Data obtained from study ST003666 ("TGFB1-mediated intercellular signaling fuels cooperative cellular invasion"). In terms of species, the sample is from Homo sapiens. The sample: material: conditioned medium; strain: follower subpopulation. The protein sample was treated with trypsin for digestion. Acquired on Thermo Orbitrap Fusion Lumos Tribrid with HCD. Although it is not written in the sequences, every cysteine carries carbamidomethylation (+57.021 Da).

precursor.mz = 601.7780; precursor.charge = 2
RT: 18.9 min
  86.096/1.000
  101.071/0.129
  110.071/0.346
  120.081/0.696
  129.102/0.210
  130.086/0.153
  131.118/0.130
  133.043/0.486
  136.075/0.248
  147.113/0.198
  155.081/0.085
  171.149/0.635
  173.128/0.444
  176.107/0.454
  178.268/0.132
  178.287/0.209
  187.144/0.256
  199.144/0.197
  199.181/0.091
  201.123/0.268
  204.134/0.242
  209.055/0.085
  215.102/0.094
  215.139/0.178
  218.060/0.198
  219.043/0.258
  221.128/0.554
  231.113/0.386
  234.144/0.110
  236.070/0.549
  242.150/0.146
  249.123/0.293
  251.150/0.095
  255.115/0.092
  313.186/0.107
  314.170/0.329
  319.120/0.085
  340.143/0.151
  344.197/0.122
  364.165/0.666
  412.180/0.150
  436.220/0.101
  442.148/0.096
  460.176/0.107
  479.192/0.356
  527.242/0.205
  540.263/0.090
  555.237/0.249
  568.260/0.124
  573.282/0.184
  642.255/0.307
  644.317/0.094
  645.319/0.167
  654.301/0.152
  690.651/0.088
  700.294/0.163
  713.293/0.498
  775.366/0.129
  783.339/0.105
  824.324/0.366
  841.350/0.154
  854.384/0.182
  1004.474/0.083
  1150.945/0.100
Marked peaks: 147.11 (y1), 204.13 (y2), 364.17 (y3), 479.19 (y4), 642.26 (y5), 713.29 (y6), 841.35 (y7), 249.12 (b2), 129.10 (y1-H2O), 130.09 (y1-NH3), 824.32 (y7-NH3), 231.11 (b2-H2O), 344.20 (b3-H2O), 221.13 (a2), 187.14 (internal-TI-CO), 215.14 (internal-TI), 218.06 (internal-CG), 242.15 (internal-IQ), 313.19 (internal-IQA), 86.10 (imm L/I), 101.07 (imm Q), 120.08 (imm F), 133.04 (imm C(cam)), 136.08 (imm Y)
Peptide matches:
* FTIQAYDCGK: firm, 99%
PTMs: only the fixed ones
Bond coverage: 8 of 9
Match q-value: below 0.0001
Protein's organism: Homo sapiens
Precursor neutral mass: 1201.541 Da
Order taken from the database: F1-T2